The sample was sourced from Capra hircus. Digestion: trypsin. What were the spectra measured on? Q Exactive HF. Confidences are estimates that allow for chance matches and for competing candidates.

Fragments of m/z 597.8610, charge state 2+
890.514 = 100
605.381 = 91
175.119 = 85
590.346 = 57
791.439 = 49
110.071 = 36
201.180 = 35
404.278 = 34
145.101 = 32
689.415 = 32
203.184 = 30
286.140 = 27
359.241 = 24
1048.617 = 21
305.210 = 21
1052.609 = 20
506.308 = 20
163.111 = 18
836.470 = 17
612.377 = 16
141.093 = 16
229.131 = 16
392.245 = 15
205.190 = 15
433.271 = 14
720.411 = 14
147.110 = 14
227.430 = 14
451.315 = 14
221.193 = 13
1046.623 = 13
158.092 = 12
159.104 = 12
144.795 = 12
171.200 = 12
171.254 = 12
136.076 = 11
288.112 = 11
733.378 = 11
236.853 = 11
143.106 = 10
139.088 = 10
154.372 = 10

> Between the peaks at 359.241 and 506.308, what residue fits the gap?
The observed gap, 147.067, agrees with the residue mass of phenylalanine (F), 147.068.

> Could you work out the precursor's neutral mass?
(m/z − 1.00728) × 2 = 1193.707 Da.

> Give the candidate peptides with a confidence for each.
(itraq8)-VADVFLAR (secure, 99%)

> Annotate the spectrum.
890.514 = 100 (none)
605.381 = 91 (y5)
175.119 = 85 (y1)
590.346 = 57 (b3)
791.439 = 49 (y7)
110.071 = 36 (none)
201.180 = 35 (none)
404.278 = 34 (b1)
145.101 = 32 (none)
689.415 = 32 (b4)
203.184 = 30 (none)
286.140 = 27 (ADV internal)
359.241 = 24 (y3)
1048.617 = 21 (none)
305.210 = 21 (none)
1052.609 = 20 (none)
506.308 = 20 (y4)
163.111 = 18 (none)
836.470 = 17 (b5)
612.377 = 16 (none)
141.093 = 16 (none)
229.131 = 16 (y2-NH3)
392.245 = 15 (none)
205.190 = 15 (none)
433.271 = 14 (none)
720.411 = 14 (y6)
147.110 = 14 (none)
227.430 = 14 (none)
451.315 = 14 (none)
221.193 = 13 (none)
1046.623 = 13 (none)
158.092 = 12 (y1-NH3)
159.104 = 12 (none)
144.795 = 12 (none)
171.200 = 12 (none)
171.254 = 12 (none)
136.076 = 11 (none)
288.112 = 11 (none)
733.378 = 11 (none)
236.853 = 11 (none)
143.106 = 10 (none)
139.088 = 10 (none)
154.372 = 10 (none)